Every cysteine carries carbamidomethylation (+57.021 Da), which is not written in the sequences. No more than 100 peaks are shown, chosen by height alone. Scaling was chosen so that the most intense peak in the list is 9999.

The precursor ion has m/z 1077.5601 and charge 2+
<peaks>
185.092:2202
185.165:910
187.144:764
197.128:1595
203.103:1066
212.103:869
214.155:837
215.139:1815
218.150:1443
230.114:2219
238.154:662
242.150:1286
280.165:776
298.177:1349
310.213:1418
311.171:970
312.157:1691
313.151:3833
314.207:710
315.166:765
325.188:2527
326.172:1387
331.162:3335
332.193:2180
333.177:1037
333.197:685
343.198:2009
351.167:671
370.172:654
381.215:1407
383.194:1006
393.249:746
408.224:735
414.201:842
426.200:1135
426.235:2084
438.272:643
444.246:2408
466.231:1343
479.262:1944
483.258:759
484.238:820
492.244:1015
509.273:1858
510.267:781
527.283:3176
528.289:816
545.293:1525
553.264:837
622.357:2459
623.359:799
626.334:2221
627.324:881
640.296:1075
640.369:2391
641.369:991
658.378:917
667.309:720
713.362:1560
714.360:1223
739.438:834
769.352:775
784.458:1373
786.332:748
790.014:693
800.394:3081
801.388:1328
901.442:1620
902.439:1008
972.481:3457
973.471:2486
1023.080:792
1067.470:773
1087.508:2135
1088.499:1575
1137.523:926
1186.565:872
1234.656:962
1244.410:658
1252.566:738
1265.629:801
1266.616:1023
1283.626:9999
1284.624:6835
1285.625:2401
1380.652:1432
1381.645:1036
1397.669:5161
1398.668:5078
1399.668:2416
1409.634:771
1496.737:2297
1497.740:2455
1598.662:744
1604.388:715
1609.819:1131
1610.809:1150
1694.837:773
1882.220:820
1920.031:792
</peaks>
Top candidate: TTQLTLVNPVDATSSFFNAK, near certain, 99%
Mods: none | Elemental formula: C96H152N24O32 | Calculated mass: 2153.1004 Da | Error: +2.4 ppm | Matched intensity: 71% | Bond coverage: 17 of 19 | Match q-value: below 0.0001 | Protein match: Hypothetical lipoprotein (Fjoh_3290, A5FER3) | Organism: Flavobacterium johnsoniae | Stretches of unproven order: A19-K20
Peak labels:
185.092,b2-H2O
187.144,internal LT-CO
197.128,internal PV
203.103,b2
212.103,internal NP
214.155,internal QL-CO
215.139,internal LT
218.150,y2
230.114,internal TQ
242.150,internal QL
311.171,internal VNP
312.157,internal PVD
313.151,b3-H2O
314.207,internal TLV
315.166,y3-NH3
325.188,internal TQL-H2O
331.162,b3
332.193,y3
333.197,y3 isotope
343.198,internal TQL
383.194,internal PVDA
426.200,internal NPVD
426.235,b4-H2O
444.246,b4
479.262,y4
484.238,internal PVDAT
527.283,b5-H2O
528.289,b5-H2O isotope
545.293,b5
626.334,y5
640.369,b6-H2O
641.369,b6-H2O isotope
658.378,b6
713.362,y6
714.360,y6 isotope
739.438,b7-H2O
800.394,y7
901.442,y8
902.439,y8 isotope
972.481,y9
1087.508,y10
1186.565,y11
1265.629,y12-H2O
1283.626,y12
1284.624,y12 isotope
1285.625,y12 2nd isotope
1380.652,y13-NH3
1381.645,y13-NH3 isotope
1397.669,y13
1398.668,y13 isotope
1399.668,y13 2nd isotope
1496.737,y14
1497.740,y14 isotope
1609.819,y15
1610.809,y15 isotope

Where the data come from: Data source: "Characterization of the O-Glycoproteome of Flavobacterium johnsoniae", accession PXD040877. The sample comes from Flavobacterium johnsoniae UW101. Conditions of this sample: strain: UW101; extract: SDS-PAGE gel bands, trypsin digest. The peptides result from digestion with trypsin. The mass spectrometer was Orbitrap Fusion Lumos.